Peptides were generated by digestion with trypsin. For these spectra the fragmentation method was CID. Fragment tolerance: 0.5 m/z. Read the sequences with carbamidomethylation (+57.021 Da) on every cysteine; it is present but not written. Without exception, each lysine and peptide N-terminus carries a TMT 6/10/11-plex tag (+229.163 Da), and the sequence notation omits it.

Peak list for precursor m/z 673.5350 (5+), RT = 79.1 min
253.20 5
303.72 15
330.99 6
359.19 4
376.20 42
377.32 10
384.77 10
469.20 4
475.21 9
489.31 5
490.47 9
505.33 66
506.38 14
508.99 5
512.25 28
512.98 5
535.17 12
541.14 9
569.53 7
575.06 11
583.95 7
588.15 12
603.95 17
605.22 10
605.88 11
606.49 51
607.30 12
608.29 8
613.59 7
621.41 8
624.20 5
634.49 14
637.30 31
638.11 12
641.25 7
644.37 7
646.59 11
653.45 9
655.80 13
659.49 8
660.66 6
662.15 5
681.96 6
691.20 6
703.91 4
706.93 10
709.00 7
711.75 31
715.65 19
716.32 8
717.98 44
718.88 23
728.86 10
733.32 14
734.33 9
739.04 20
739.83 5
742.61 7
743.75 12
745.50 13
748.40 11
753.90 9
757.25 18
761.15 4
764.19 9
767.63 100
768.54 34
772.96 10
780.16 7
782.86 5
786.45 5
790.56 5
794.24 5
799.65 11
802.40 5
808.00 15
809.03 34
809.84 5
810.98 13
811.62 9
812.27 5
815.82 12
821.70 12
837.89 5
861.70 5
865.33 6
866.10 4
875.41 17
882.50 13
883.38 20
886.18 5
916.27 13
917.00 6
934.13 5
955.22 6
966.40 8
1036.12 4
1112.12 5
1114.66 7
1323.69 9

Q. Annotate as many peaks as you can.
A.
| m/z | ion |
|---|---|
| 767.63 | b11^2 |
| 505.33 | y2 |
| 606.49 | y3 |
| 717.98 | b10^2 |
| 376.20 | y1 |
| 875.41 | b13^2 |
| 603.95 | b8^2 |
| 303.72 | y3^2 |
| 506.38 | y2+i |
| 810.98 | b12^2 |
| 916.27 | y14^2 |
| 607.30 | y3+i |
| 377.32 | y1+i |
| 955.22 | b14^2 |
| 253.20 | y2^2 |
| 359.19 | b1 |
| 469.20 | b2-H2O |

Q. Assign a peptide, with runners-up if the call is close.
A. EQELHNLLEVVSQCCEASSSDITEK - 99%